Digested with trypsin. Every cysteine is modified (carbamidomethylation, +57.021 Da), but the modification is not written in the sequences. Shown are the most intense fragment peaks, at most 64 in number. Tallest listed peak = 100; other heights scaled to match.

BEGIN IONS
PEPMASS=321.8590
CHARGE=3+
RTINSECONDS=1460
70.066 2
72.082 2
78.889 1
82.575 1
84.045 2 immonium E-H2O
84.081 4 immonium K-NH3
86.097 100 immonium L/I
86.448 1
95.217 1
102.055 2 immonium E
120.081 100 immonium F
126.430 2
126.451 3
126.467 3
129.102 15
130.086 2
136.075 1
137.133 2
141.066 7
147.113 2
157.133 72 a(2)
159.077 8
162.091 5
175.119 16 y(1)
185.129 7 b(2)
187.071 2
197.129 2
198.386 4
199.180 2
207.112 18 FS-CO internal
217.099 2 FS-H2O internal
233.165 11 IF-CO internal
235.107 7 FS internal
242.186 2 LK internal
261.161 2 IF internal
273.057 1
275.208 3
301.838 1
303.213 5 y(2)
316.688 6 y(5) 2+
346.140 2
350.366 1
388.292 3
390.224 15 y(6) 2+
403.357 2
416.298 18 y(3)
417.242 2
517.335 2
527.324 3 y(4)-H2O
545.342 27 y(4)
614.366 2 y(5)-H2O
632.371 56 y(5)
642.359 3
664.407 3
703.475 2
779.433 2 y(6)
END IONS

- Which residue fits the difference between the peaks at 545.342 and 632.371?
  Spacing 87.029 -> serine (S), residue mass 87.032.

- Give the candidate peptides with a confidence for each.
  AIFSELKR
Est. probability: 99%

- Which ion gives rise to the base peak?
  That's immonium L/I at m/z 86.097, in other words the immonium ion of leucine or isoleucine.

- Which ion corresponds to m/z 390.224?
  The peak at m/z 390.224 is y(6) 2+: the last 6 residues (FSELKR), charge 2+.